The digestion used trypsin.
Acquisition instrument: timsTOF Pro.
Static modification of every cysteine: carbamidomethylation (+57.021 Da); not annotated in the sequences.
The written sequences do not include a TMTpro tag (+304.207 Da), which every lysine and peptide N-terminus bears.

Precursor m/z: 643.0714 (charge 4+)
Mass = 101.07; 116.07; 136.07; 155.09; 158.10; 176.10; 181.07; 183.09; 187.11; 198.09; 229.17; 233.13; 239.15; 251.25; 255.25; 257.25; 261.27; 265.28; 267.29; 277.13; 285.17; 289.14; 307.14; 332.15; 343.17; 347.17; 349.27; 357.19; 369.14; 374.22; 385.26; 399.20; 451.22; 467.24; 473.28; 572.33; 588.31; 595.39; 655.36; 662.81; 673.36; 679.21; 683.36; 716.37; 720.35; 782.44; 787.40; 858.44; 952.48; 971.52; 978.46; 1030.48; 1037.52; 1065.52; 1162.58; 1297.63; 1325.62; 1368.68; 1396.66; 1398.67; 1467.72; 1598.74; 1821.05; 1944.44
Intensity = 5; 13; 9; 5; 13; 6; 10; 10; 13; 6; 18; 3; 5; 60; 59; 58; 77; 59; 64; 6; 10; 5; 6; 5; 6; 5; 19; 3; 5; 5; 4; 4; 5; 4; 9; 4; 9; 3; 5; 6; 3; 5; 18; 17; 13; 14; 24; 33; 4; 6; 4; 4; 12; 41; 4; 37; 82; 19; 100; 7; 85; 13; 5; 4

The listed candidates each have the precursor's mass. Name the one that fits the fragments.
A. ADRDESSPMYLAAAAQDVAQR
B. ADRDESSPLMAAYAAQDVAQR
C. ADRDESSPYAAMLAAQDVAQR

Choice C, ADRDESSPYAAMLAAQDVAQR. Match counts for b and y ions: 8 for A, 8 for B and 10 for C.

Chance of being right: 0.99
Ion assignments:
ion	m/z
immonium Q	101.07
immonium Y	136.07
y3	374.22
y4	473.28
y5	588.31
y6	716.37
y7	787.40
y8	858.44
y9	971.52
a9	1297.63
b9	1325.62
b10	1396.66
b12	1598.74